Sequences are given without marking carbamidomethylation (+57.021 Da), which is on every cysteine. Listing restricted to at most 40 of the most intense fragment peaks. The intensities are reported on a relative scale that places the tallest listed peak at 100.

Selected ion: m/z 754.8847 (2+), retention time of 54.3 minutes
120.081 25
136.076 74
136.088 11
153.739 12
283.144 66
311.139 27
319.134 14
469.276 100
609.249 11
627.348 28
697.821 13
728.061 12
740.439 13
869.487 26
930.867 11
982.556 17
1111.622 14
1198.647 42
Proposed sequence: YFSEIEIGTPPQK (confident, 99%)
Chemical formula: C70H105N15O22
Calculated monoisotopic mass: 1507.7559 Da
Error: -0.7 ppm
Explained intensity: 81%
Bonds covered: 6 of 12
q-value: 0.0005
Taxon: Aspergillus oryzae
Precursor neutral mass: 1507.755 Da
Residues whose order the peaks leave open: Y1-F2, S3-E4, G8-T9, P10-K13
Marked peaks:
mz,ion
469.276,y4
627.348,y6
740.439,y7
869.487,y8
982.556,y9
1198.647,y11
311.139,b2
283.144,a2
120.081,F immonium
136.076,Y immonium

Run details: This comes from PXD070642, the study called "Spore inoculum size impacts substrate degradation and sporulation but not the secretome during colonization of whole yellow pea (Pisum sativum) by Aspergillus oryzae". Species listed for the study: Lathyrus oleraceus and Aspergillus oryzae RIB40. Recorded for this sample: material: aqueous extract of colonized pea; time: 7 days; medium: whole yellow pea (solid-state fermentation). Digestion was done with trypsin. Acquisition instrument: Orbitrap Exploris 480.